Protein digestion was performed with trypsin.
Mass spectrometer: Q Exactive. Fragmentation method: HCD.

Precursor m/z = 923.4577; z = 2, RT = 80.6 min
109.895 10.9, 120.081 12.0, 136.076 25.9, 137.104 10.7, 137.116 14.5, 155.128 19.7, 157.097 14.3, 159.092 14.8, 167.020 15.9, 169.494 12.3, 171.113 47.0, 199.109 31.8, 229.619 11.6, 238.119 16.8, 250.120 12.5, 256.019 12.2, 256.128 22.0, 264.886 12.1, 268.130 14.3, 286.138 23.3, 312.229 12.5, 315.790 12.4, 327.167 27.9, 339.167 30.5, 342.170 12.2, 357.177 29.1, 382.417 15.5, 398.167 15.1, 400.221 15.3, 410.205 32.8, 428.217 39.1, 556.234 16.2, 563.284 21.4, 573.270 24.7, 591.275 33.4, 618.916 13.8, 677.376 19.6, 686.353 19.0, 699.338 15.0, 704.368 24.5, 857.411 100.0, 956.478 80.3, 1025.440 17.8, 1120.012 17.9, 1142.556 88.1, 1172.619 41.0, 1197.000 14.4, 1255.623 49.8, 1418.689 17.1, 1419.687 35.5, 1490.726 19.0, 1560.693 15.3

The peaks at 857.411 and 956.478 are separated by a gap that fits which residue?
The gap amounts to 99.067; the matching residue is valine (V) at residue mass 99.068.

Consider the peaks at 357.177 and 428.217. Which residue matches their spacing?
With a residue mass of 71.037, alanine (A) matches the gap of 71.040.

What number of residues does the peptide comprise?
Length: 18 residues.

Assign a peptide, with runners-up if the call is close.
TPSAAYLWVGTGASEAEK(+8.01) - almost certain

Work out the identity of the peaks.
ion	m/z
immonium Y	136.076
y1-H2O	137.116
y1	155.128
internal VG	157.097
immonium W	159.092
a2	171.113
b2	199.109
internal PSA-H2O	238.119
internal PSA	256.128
b3-H2O	268.130
b3	286.138
internal PSAA	327.167
b4-H2O	339.167
b4	357.177
a5	400.221
b5-H2O	410.205
b5	428.217
a6	563.284
b6-H2O	573.270
b6	591.275
b7-H2O	686.353
y7	699.338
b7	704.368
y9	857.411
y10	956.478
y11	1142.556
y12	1255.623
y13	1418.689

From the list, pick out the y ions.
y1, y7, y9, y10, y11, y12 and y13.